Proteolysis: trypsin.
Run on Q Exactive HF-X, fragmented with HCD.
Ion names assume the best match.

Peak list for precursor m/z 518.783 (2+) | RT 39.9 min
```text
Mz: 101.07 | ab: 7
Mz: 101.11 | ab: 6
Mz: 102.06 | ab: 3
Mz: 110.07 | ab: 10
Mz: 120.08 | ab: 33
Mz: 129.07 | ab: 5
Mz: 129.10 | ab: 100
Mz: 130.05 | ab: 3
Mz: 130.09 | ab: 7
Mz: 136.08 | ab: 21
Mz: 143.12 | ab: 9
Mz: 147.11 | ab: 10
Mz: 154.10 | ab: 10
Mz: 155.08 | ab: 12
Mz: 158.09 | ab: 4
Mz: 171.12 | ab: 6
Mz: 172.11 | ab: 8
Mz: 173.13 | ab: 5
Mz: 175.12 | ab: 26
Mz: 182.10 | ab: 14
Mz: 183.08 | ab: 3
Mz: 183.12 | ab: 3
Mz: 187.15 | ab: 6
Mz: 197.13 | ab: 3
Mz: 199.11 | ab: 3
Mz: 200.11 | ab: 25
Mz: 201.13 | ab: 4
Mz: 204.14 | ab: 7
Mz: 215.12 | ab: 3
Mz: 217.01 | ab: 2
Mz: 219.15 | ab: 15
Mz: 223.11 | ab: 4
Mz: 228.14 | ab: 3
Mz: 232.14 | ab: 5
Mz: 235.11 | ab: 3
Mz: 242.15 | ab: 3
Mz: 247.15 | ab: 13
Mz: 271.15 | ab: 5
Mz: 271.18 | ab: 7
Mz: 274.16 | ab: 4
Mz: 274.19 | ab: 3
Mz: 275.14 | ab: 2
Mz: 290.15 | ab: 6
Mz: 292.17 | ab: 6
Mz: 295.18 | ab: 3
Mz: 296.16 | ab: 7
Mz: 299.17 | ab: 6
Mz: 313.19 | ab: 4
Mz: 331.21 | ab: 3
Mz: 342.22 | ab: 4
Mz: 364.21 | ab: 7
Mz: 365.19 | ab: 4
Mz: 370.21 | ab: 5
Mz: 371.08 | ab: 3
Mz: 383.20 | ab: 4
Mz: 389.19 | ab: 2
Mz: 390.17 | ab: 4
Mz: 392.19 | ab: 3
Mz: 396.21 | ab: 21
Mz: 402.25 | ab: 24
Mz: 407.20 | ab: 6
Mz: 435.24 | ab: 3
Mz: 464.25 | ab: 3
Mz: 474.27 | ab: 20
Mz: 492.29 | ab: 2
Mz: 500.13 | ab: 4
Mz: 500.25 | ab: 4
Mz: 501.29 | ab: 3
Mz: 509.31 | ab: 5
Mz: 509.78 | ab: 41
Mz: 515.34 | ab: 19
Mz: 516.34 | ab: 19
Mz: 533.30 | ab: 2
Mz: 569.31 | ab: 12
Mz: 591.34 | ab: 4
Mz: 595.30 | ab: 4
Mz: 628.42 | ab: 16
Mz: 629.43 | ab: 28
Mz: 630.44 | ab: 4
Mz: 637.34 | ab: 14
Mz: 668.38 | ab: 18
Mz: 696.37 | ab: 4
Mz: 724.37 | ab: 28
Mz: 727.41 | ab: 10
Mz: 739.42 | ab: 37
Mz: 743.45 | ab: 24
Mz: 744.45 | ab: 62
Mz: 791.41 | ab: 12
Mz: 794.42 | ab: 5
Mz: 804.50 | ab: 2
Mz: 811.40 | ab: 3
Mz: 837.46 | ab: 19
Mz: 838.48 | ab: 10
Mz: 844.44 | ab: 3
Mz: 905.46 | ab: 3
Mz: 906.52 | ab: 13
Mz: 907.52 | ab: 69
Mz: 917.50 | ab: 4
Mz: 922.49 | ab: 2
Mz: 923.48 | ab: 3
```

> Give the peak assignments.
101.07 -> a1, 136.08 -> Imm-Y, 158.09 -> y1-NH3, 172.11 -> a2, 175.12 -> y1, 182.10 -> b2-H2O, 183.08 -> b2-NH3, 200.11 -> b2, 290.15 -> y2, 295.18 -> b3-H2O, 296.16 -> b3-NH3, 313.19 -> b3, 383.20 -> b4-NH3, 474.27 -> y4, 509.78 -> prec-H2O(2+), 637.34 -> y5, 724.37 -> y6, 837.46 -> y7

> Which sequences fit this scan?
QALSYALDR, 0.99
Further peaks fit a co-eluting peptide: KYDLIAVGR, 2+, precursor 517.81. Ions: 232.14 -> y2, 292.17 -> b2, 331.21 -> y3, 402.25 -> y4, 407.20 -> b3, 515.34 -> y5, 628.42 -> y6, 743.45 -> y7, 906.52 -> y8